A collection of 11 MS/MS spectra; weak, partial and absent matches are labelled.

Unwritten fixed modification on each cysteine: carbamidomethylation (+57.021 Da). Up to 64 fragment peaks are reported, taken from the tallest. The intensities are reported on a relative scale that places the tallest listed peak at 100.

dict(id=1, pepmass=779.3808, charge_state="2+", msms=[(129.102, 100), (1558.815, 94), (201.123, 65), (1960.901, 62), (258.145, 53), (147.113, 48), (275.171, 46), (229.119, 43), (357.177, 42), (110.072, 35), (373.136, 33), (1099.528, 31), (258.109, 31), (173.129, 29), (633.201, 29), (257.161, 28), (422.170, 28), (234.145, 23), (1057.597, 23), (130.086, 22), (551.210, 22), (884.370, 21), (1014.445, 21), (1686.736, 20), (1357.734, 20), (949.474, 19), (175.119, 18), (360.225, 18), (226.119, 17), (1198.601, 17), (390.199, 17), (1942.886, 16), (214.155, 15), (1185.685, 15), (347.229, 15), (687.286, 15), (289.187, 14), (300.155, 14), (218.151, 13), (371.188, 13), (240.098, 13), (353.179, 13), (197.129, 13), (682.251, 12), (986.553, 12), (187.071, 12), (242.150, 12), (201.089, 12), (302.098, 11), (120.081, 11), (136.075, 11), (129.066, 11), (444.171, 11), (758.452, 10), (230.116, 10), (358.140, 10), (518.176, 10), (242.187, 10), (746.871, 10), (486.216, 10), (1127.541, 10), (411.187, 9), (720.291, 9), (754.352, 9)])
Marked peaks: -
Top hit: none found

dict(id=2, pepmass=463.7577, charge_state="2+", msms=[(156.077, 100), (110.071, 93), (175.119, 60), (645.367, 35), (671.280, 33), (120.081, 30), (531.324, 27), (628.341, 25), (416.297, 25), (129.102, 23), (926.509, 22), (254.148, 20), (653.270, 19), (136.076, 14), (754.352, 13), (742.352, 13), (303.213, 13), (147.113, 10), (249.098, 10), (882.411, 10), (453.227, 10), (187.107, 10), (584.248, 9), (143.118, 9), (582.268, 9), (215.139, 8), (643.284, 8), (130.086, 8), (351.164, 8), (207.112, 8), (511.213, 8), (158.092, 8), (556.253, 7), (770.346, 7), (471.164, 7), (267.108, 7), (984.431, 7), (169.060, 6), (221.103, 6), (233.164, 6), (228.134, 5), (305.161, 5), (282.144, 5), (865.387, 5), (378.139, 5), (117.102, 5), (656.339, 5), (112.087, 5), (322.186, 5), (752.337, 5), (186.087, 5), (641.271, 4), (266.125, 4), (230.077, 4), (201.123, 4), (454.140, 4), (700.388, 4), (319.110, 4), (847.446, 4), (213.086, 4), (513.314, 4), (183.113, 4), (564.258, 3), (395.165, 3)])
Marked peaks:
- y1, 175.119
- y2, 303.213
- y3, 416.297
- y4, 531.324
- y5, 645.367
- b2, 169.060
- b3, 282.144
- b5, 511.213
- y1-NH3, 158.092
- y4-H2O, 513.314
- y5-NH3, 628.341
- a3, 254.148
- parent, 926.509
- imm(R-NH3), 112.087
Top hit: [Gln->pyro-Glu]-QGINDLKR
Confidence in the match: weak
Other possibilities: [Gln->pyro-Glu]-QGLNDLKR (weak)
These differ only by I and L, which have the same mass.

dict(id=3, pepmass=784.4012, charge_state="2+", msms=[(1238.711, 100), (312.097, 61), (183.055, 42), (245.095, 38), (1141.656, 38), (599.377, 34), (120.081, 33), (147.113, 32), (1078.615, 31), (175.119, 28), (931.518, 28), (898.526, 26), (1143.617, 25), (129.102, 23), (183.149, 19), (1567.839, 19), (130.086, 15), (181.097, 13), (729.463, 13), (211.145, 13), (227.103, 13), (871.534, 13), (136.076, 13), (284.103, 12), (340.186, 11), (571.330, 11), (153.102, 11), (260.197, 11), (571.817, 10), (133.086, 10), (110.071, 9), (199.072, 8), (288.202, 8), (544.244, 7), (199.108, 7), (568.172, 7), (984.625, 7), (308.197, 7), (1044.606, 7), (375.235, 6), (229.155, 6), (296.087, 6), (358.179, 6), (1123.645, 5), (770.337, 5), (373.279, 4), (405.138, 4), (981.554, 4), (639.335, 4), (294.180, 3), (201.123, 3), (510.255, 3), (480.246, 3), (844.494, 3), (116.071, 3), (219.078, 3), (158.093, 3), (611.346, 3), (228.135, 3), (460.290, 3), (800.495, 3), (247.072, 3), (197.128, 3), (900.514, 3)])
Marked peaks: -
Top hit: no peptide assigned

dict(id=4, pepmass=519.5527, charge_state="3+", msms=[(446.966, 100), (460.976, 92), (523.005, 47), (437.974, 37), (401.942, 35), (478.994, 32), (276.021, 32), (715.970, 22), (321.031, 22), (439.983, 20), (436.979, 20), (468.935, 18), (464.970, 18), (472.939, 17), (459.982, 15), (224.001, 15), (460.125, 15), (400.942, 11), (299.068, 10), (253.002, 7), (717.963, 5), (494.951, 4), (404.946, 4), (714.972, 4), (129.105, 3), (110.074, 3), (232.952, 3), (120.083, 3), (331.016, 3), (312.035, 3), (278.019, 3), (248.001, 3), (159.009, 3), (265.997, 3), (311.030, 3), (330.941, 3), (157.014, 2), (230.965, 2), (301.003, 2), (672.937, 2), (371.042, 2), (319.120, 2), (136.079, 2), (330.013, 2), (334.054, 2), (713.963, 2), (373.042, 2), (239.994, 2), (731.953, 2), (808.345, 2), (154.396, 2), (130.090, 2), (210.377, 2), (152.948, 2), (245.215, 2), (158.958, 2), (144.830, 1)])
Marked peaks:
- y6, 808.345
Top hit: M[Oxidation]MEVNQDM[Oxidation]EELR
Confidence in the match: very weak
Other possibilities: MM[Oxidation]EVNQDM[Oxidation]EELR (very weak); SSDDEAEQFQSWK (very weak)

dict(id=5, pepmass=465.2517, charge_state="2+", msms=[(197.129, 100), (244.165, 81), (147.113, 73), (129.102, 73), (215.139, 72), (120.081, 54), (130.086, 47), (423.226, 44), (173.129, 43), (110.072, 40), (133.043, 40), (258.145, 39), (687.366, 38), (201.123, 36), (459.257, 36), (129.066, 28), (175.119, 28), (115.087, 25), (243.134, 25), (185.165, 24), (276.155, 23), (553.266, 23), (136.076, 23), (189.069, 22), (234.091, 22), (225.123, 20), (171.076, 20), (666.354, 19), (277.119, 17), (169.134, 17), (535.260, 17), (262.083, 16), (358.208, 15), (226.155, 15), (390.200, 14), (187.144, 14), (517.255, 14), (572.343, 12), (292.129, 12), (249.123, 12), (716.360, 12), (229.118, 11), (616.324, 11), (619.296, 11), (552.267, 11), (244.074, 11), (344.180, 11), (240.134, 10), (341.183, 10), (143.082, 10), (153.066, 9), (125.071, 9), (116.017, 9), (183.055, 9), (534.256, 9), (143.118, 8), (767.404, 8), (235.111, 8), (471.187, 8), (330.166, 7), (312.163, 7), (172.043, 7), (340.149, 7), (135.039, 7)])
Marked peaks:
- y1, 147.113
- y2, 244.165
- y3, 358.208
- y4, 459.257
- y5, 572.343
- y6, 687.366
- b2, 243.134
- y1-H2O, 129.102
- y1-NH3, 130.086
- y2-H2O, 226.155
- y3-NH3, 341.183
- b2-H2O, 225.123
- b3-H2O, 340.149
- a2, 215.139
- a3, 330.166
Top hit: EIDLTNPK
Confidence in the match: very strong
Other possibilities: none found
Monoisotopic mass: 928.4866 Da
Share of listed intensity explained: 35%
Bonds covered: 6 of 7
Residues whose order the peaks leave open: E1-I2

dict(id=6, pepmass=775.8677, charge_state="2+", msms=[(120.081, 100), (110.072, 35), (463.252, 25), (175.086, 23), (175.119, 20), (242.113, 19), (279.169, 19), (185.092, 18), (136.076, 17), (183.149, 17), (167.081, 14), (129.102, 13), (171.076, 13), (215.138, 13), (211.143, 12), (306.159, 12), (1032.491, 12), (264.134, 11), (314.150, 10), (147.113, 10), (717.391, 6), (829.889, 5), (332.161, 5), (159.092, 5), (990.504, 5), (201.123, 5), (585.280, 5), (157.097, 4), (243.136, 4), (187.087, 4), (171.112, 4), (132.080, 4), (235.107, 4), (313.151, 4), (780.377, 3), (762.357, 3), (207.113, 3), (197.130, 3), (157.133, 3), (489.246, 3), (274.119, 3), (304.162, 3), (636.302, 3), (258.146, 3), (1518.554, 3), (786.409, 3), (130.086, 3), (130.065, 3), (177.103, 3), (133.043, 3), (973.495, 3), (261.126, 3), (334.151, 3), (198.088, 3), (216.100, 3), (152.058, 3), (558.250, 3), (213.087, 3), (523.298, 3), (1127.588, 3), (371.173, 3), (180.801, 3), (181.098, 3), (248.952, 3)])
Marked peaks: -
Top hit: no peptide assigned

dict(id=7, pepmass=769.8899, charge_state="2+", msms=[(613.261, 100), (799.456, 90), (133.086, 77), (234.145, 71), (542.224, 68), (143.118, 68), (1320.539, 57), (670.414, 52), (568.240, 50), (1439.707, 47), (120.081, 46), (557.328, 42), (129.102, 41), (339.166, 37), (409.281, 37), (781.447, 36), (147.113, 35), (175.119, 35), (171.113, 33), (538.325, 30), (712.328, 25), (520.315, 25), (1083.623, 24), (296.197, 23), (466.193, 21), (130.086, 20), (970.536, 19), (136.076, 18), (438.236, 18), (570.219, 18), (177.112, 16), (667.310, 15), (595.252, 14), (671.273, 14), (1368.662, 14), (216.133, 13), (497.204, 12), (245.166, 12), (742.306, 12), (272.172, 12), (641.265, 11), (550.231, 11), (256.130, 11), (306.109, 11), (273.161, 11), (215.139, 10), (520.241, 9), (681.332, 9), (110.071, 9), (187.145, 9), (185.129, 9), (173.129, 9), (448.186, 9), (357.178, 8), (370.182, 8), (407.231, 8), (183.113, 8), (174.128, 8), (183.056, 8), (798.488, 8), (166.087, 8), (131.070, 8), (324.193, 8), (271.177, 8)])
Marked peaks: -
Top hit: no peptide assigned

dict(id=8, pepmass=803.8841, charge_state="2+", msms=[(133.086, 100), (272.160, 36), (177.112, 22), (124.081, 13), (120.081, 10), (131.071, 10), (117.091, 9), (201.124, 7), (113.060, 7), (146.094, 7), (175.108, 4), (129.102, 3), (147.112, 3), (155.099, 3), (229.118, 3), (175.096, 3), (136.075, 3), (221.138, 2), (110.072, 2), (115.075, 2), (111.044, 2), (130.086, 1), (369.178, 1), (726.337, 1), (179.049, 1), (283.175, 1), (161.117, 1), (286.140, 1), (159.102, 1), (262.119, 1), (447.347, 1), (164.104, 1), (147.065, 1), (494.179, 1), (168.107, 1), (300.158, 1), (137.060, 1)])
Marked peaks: -
Top hit: unidentified

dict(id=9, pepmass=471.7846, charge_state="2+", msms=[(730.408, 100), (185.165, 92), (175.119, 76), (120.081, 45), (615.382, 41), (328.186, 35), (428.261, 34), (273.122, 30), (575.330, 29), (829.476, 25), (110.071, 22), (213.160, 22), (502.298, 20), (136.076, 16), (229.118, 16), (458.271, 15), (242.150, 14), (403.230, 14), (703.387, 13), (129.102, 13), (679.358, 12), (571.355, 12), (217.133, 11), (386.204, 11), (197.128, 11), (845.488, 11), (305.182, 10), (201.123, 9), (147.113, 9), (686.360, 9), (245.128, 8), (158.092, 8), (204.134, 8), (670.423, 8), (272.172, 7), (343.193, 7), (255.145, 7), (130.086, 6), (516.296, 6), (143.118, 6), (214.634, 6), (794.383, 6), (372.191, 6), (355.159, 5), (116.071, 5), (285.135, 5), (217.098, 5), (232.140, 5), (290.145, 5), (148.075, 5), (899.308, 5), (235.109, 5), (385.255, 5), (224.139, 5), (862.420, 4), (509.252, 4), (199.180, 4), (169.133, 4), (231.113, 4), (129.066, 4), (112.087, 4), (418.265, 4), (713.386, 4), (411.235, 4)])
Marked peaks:
- y1, 147.113
- y4, 502.298
- y5, 615.382
- y6, 730.408
- y7, 829.476
- b2, 213.160
- b3, 328.186
- y1-H2O, 129.102
- y1-NH3, 130.086
- y3-NH3, 372.191
- y6-NH3, 713.386
- a2, 185.165
Top hit: IVDLIQNK
Confidence in the match: weak
Other possibilities: IVDILQNK (weak)
These differ only by I and L, which have the same mass.

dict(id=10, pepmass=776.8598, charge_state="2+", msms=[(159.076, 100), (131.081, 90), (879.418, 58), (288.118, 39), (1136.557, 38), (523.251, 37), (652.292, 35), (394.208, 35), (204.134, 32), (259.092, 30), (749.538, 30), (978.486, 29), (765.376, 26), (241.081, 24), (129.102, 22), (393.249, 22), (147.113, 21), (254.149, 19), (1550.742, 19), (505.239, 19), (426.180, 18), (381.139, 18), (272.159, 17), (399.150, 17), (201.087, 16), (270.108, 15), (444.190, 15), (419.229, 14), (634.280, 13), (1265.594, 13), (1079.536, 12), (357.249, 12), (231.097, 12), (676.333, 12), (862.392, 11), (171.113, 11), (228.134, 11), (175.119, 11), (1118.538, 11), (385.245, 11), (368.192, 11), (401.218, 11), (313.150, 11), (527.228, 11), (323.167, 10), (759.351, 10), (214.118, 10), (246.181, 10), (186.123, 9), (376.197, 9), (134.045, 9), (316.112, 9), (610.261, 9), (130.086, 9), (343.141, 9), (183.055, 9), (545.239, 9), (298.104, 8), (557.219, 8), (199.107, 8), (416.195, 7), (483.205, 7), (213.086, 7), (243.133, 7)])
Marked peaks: -
Top hit: not identified

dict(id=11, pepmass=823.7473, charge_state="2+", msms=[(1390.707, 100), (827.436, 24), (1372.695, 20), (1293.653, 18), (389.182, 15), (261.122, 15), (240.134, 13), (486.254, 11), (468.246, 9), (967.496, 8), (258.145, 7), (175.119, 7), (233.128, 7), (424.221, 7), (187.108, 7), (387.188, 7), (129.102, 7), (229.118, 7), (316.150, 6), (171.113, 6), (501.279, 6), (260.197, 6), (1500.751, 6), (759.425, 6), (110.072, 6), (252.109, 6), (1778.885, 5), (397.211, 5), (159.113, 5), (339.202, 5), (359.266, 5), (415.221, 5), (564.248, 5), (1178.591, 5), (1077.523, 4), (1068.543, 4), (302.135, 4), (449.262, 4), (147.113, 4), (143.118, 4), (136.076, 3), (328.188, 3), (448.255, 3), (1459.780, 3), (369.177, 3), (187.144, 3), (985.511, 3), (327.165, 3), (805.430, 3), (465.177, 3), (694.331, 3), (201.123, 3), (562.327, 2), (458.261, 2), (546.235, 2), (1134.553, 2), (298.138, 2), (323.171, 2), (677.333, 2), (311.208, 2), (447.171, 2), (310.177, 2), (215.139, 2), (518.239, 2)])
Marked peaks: -
Top hit: no reliable match

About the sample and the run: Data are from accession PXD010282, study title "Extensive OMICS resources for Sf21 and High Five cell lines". Organisms in this study: Spodoptera frugiperda and Trichoplusia ni. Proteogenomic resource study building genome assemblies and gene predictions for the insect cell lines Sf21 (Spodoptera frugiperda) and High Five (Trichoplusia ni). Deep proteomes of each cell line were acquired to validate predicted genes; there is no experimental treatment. Proteolysis was carried out with trypsin. Fragments with a clear isotope pattern were recalculated as singly charged ions.